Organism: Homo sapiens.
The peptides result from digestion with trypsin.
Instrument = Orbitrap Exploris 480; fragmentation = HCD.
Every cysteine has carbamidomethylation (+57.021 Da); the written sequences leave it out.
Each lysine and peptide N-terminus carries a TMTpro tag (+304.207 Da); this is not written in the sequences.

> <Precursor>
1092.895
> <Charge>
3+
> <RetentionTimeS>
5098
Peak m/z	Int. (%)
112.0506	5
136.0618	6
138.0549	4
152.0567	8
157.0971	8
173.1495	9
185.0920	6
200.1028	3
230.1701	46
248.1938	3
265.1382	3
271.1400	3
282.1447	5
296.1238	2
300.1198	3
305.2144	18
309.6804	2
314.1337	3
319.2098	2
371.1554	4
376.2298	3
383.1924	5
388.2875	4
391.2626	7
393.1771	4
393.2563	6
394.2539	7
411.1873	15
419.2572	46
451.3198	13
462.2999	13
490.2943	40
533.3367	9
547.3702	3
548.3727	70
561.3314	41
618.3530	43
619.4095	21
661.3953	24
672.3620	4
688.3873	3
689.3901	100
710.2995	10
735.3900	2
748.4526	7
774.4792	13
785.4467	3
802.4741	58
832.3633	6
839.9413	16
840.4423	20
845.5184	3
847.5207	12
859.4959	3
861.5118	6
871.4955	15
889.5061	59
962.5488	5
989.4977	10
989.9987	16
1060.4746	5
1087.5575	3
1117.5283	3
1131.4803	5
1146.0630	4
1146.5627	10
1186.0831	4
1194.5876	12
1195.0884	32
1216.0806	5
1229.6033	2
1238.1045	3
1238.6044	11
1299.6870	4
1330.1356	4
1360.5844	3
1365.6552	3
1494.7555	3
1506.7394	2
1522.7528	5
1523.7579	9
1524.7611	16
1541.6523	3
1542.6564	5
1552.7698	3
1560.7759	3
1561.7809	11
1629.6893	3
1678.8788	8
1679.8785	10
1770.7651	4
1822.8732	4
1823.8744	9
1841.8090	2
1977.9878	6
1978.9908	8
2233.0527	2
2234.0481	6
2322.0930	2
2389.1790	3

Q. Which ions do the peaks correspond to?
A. 451.3198 is y1, 548.3727 is y2, 619.4095 is y3, 748.4526 is y4, 847.5207 is y5, 962.5488 is y6, 1494.7555 is y10, 1678.8788 is y12, 839.9413 is y12^2, 1977.9878 is y15, 989.4977 is y15^2, 1146.0630 is y18^2, 1194.5876 is y19^2, 1238.1045 is y20^2, 419.2572 is b1, 490.2943 is b2, 561.3314 is b3, 618.3530 is b4, 689.3901 is b5, 802.4741 is b6, 889.5061 is b7, 1299.6870 is b11, 1186.0831 is y19-NH3^2, 672.3620 is b5-NH3, 785.4467 is b6-NH3, 871.4955 is b7-H2O, 391.2626 is a1, 462.2999 is a2, 533.3367 is a3, 661.3953 is a5, 774.4792 is a6, 861.5118 is a7, 157.0971 is internal SP-CO, 185.0920 is internal SP, 200.1028 is internal AAG, 271.1400 is internal AAGA, 282.1447 is internal SPP, 296.1238 is internal PSE-H2O, 300.1198 is internal PSD, 314.1337 is internal PSE, 371.1554 is internal PSDA, 411.1873 is internal PPSE, 305.2144 is whole tag, 840.4423 is y12^2+i, 989.9987 is y15^2+i, 1146.5627 is y18^2+i, 1195.0884 is y19^2+i, 1679.8785 is y12+i, 1978.9908 is y15+i

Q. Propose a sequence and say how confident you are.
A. NAAGAISPPSEPSDAITCRDDVEAPK
Conf.: 99%

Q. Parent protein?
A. Titin (TTN, Q8WZ42), residues 22362 to 22387.